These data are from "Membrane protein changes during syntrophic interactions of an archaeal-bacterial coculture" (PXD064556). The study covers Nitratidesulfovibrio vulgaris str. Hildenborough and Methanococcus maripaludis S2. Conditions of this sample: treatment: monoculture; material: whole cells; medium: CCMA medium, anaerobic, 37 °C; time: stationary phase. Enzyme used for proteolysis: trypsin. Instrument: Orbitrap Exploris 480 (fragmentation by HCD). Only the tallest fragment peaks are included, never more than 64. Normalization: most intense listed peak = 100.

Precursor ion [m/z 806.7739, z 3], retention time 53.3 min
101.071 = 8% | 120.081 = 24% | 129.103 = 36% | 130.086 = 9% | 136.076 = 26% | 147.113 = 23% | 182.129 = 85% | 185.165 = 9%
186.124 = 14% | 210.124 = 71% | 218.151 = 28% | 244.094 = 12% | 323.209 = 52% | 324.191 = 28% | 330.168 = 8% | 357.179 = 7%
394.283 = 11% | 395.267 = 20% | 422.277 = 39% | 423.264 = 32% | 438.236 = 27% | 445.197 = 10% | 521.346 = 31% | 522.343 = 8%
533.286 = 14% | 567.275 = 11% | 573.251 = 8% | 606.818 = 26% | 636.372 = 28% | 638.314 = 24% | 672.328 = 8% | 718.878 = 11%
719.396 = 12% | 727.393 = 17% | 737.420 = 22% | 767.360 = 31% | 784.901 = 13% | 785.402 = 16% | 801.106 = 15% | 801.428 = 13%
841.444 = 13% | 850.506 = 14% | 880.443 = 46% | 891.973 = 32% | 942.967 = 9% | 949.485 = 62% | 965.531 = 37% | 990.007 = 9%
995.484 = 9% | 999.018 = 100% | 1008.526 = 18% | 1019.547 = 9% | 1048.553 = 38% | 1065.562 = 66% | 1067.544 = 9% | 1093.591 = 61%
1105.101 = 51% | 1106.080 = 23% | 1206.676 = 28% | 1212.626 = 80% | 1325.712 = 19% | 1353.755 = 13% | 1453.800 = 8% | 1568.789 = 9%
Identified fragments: no ion series assigned
First choice: no peptide assigned
Neutral mass: 2417.300 Da